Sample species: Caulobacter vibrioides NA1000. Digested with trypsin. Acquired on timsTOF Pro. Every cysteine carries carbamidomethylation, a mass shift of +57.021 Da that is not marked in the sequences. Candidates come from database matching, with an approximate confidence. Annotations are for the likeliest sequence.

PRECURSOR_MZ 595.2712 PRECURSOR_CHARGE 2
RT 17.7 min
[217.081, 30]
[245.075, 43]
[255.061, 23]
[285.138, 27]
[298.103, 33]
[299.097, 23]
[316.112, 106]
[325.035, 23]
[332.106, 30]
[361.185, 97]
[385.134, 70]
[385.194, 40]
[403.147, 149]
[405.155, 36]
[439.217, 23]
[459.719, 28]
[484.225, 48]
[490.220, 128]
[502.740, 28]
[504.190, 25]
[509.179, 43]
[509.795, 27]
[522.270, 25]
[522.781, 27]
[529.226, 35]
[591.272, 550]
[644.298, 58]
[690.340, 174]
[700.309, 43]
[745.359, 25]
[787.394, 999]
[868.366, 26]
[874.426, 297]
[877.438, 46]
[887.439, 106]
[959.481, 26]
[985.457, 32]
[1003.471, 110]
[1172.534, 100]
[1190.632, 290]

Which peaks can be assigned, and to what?
361.185: y(3) | 490.220: y(4) | 591.272: y(5) | 690.340: y(6) | 787.394: y(7) | 874.426: y(8) | 1003.471: y(9) | 316.112: b(3) | 403.147: b(4) | 700.309: b(7) | 385.194: y(7)-H2O²⁺ | 985.457: y(9)-H2O | 298.103: b(3)-H2O | 385.134: b(4)-H2O | 217.081: int. ES | 245.075: int. DE | 332.106: int. DES

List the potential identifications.
ADESPVTEADR - 99%

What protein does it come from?
3'(2'),5'-bisphosphate nucleotidase CysQ (cysQ, A0A0H3CCK9), residues 43 to 53.

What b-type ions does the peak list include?
b3, b4 and b7.

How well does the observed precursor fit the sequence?
The calculated m/z equals 595.2702; accordingly, the error equals +1.7 ppm.